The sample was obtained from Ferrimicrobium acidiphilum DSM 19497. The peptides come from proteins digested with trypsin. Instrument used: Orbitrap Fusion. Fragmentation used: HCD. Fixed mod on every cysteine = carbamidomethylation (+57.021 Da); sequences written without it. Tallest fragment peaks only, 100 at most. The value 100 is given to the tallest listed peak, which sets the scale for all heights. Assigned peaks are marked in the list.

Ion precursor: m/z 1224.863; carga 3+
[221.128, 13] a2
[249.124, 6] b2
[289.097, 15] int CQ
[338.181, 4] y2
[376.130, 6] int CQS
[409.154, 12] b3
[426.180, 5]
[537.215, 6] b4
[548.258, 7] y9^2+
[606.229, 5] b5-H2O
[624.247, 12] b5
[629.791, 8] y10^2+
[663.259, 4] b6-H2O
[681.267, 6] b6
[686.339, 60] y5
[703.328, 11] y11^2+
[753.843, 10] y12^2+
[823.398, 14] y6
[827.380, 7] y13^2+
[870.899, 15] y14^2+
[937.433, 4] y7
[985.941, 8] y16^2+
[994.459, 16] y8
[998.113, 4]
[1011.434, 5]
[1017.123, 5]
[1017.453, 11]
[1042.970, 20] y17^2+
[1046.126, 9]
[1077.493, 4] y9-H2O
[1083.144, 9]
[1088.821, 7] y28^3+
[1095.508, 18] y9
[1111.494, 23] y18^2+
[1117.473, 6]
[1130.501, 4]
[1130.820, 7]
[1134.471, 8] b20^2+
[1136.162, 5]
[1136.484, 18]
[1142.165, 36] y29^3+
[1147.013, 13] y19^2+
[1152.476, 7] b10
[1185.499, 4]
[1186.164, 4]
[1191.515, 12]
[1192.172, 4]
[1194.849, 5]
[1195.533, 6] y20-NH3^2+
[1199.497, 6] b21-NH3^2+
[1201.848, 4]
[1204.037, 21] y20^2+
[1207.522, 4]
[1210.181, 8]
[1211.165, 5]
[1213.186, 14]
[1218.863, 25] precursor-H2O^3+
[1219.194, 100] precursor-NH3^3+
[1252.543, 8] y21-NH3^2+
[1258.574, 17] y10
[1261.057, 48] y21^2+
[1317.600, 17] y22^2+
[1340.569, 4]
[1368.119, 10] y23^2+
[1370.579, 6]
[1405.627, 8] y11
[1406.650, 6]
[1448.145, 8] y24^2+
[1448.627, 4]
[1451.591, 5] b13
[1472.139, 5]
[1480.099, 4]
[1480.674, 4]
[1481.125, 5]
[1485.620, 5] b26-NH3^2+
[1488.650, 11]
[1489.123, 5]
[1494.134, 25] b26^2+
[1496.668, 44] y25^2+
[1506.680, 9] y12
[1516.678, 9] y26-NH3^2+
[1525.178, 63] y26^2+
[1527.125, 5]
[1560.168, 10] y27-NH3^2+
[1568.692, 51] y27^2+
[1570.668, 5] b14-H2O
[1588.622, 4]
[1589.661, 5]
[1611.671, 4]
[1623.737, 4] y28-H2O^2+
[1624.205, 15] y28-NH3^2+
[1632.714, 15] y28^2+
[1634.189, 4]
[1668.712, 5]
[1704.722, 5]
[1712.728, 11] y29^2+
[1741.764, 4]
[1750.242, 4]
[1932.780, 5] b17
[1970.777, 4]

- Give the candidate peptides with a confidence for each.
  TFCQSGPCTINNAHNTESFTFYTGNHPHNYR
Reliability: very high, 99%